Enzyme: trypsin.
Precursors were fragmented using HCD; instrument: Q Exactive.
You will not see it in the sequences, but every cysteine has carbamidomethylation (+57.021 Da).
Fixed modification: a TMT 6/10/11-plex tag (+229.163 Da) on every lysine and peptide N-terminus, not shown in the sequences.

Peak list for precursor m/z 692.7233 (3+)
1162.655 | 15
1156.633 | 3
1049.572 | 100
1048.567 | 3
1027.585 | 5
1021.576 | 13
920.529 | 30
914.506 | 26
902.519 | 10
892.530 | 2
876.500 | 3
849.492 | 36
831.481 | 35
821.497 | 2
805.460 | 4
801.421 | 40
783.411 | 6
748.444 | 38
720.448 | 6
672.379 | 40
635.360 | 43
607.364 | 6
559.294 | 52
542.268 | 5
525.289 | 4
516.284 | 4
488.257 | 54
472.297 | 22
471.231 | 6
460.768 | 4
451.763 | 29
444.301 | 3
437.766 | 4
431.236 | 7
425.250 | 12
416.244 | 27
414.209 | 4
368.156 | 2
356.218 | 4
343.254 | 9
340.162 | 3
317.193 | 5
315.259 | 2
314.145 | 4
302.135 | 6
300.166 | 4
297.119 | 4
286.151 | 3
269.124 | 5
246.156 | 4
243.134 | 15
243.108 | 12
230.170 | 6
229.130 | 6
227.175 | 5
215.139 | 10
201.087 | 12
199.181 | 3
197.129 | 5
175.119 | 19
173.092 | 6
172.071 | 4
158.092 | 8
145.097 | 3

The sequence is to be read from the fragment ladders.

Charge 3+ and m/z 692.7233 put the neutral mass of the precursor at 2075.148 Da.

From the C-terminus, the y series, with water plus one proton (19.018) as its origin:
y1 175.119: +156.101 = R
y2 246.156: +71.037 = A
y3 317.193: +71.037 = A
y4 431.236: +114.043 = N
y5 488.257: +57.021 = G
y6 559.294: +71.037 = A
y7 672.379: +113.085 = L/I
y8 801.421: +129.042 = E
y9 914.506: +113.085 = L/I
y10 1027.585: +113.079 = L/I
y11 1156.633: +129.048 = E
Gap from the last y ion to MH+: 919.52 = an unread stretch

b series, read from the N-terminus, beginning at a proton (1.007):
b1 343.254: +342.247 = L/I with the terminal +229.16
b2 472.297: +129.043 = E
b3 635.360: +163.063 = Y
b4 748.444: +113.084 = L/I
b5 849.492: +101.048 = T
b6 920.529: +71.037 = A
b7 1049.572: +129.043 = E
b8 1162.655: +113.083 = L/I

Answer: the peptide is LEYLTAEILELAGNAAR, with calculated mass 2075.147 Da. The ladders do not distinguish L from I.

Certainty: 99%
Fragment assignments:
- TA-CO internal, 145.10
- y1-NH3, 158.09
- GN internal, 172.07
- TA internal, 173.09
- y1, 175.12
- LT-H2O internal, 197.13
- IL-CO internal, 199.18
- AE internal, 201.09
- LT internal, 215.14
- IL internal, 227.18
- y2-NH3, 229.13
- tag ion, 230.17
- AGN internal, 243.11
- EI internal, 243.13
- y2, 246.16
- y3-NH3, 300.17
- TAE internal, 302.14
- AGNA internal, 314.15
- a1, 315.26
- y3, 317.19
- b1, 343.25
- EIL internal, 356.22
- y4-NH3, 414.21
- y4, 431.24
- a2, 444.30
- y5-NH3, 471.23
- b2, 472.30
- y5, 488.26
- y6-NH3, 542.27
- y6, 559.29
- a3, 607.36
- b3, 635.36
- y7, 672.38
- a4, 720.45
- b4, 748.44
- y8-H2O, 783.41
- y8, 801.42
- a5, 821.50
- b5-H2O, 831.48
- b5, 849.49
- a6, 892.53
- b6-H2O, 902.52
- y9, 914.51
- b6, 920.53
- a7, 1021.58
- y10, 1027.59
- b7, 1049.57
- y11, 1156.63
- b8, 1162.66